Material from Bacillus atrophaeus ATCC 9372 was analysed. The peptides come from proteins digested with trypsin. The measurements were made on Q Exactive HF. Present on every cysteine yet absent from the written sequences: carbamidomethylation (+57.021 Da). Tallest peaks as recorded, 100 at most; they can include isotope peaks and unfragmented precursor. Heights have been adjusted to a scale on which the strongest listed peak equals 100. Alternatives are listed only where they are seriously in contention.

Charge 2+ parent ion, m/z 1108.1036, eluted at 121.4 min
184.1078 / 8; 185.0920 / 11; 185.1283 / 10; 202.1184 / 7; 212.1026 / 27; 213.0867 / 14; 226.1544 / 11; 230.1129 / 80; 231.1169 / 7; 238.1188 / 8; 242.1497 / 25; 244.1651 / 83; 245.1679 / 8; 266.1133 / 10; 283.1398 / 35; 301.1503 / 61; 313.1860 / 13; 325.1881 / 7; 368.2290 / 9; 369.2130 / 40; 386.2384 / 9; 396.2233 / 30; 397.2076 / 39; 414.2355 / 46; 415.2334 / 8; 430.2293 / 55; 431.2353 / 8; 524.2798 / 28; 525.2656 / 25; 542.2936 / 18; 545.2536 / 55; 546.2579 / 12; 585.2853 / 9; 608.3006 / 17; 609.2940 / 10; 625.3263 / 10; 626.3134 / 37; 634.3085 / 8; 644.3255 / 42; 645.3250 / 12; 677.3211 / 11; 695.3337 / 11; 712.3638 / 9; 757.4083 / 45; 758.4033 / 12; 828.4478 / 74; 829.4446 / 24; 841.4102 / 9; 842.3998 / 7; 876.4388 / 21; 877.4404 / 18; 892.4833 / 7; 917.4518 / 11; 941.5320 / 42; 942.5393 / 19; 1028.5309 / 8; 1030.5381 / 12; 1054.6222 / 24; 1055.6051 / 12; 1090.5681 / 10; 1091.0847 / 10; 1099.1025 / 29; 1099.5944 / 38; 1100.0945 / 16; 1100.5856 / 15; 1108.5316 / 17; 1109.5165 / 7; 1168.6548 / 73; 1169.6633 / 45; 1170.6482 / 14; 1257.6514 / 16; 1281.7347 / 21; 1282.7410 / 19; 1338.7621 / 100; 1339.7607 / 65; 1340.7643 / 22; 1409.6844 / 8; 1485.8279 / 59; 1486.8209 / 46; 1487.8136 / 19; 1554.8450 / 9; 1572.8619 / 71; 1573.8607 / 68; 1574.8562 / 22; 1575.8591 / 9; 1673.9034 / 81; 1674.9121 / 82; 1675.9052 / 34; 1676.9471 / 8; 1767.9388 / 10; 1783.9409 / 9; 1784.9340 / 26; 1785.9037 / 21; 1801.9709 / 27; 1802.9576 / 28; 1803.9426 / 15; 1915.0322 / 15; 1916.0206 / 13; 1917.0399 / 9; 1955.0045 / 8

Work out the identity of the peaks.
{"244.1651": "y2", "430.2293": "y4", "545.2536": "y5", "644.3255": "y6", "757.4083": "y7", "828.4478": "y8", "941.5320": "y9", "1054.6222": "y10", "1168.6548": "y11", "1281.7347": "y12", "1338.7621": "y13", "1485.8279": "y14", "1572.8619": "y15", "1673.9034": "y16", "1801.9709": "y17", "1915.0322": "y18", "230.1129": "b2", "301.1503": "b3", "414.2355": "b4", "542.2936": "b5", "226.1544": "y2-H2O", "1783.9409": "y17-H2O", "1784.9340": "y17-NH3", "892.4833": "y17-H2O 2+", "212.1026": "b2-H2O", "213.0867": "b2-NH3", "283.1398": "b3-H2O", "396.2233": "b4-H2O", "397.2076": "b4-NH3", "524.2798": "b5-H2O", "525.2656": "b5-NH3", "625.3263": "b6-H2O", "626.3134": "b6-NH3", "712.3638": "b7-H2O", "1257.6514": "b12-NH3", "1554.8450": "b15-NH3", "1767.9388": "b17-H2O", "1955.0045": "b19-NH3", "202.1184": "a2", "386.2384": "a4", "1099.1025": "p-H2O 2+", "185.1283": "int(AL)", "242.1497": "int(LQ)", "313.1860": "int(ALQ)", "231.1169": "b2 isotope", "245.1679": "y2 isotope", "431.2353": "y4 isotope", "546.2579": "y5 isotope", "645.3250": "y6 isotope", "829.4446": "y8 isotope", "942.5393": "y9 isotope", "1169.6633": "y11 isotope", "1282.7410": "y12 isotope", "1339.7607": "y13 isotope", "1340.7643": "y13 2nd isotope", "1486.8209": "y14 isotope", "1487.8136": "y14 2nd isotope", "1573.8607": "y15 isotope", "1574.8562": "y15 2nd isotope", "1575.8591": "y15 3rd isotope", "1674.9121": "y16 isotope", "1675.9052": "y16 2nd isotope", "1916.0206": "y18 isotope", "1917.0399": "y18 2nd isotope"}

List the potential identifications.
QTALQTSFGINLLALVDGEPK 99%

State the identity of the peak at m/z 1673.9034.
That peak, m/z 1673.9034, is y16: the last 16 residues (TSFGINLLALVDGEPK), charge 1+.

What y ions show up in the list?
y2, y4, y5, y6, y7, y8, y9, y10, y11, y12, y13, y14, y15, y16, y17 and y18.